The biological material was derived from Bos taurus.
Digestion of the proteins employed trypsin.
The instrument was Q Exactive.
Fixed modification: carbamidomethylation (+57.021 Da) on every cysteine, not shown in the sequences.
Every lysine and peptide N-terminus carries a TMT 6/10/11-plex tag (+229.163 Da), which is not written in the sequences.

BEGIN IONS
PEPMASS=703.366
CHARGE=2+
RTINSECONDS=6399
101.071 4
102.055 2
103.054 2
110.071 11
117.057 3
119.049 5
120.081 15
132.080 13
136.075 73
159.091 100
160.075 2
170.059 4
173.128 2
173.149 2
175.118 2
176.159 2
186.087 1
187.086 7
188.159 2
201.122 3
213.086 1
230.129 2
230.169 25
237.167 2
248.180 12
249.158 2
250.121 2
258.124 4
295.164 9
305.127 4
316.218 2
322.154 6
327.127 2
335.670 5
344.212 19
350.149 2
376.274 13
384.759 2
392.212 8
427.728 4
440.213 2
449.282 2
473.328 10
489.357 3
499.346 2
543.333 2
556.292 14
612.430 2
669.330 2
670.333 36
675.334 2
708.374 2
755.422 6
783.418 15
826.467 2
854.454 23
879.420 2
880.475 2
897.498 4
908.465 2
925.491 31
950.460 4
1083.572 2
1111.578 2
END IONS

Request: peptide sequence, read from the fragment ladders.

The 2+ precursor ion, m/z 703.366, has neutral mass 1404.717 Da.

b series, N-terminal end first, starting from the mass of a proton (1.007):
b1 344.212: +343.205 = N with the terminal +229.16
b3 556.292: +212.080 = a gap that fits D + P (order open)
b4 670.333: +114.041 = N
b5 783.418: +113.085 = L/I
b6 854.454: +71.036 = A
b7 925.491: +71.037 = A
b8 1111.578: +186.087 = W
From the last b ion to the whole peptide (MH+ - H2O): 276.14 = a gap that fits L/I + Y (order open)

Reading, N- to C-terminus: N<gap 212.080>NLAAW<gap 276.14> (unresolved stretches are given as masses). L = Leu or Ile.

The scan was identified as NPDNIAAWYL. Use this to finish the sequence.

The gap of 212.080 is PD, calculated 212.080.
The gap of 276.14 is YL, calculated 276.147.
Its calculated mass is 1404.724 Da, and the precursor gives 1404.717.

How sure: 99%
Peak labels: 136.075 imm(Y); 159.091 imm(W); 213.086 PD internal; 230.129 AW-CO internal; 230.169 cleaved tag; 258.124 AW internal; 295.164 y2; 316.218 a1; 322.154 WY-CO internal; 327.127 PDN internal; 344.212 b1; 350.149 WY internal; 440.213 PDNI internal; 556.292 b3; 670.333 b4; 755.422 a5; 783.418 b5; 854.454 b6; 897.498 a7; 908.465 b7-NH3; 925.491 b7; 1083.572 a8; 1111.578 b8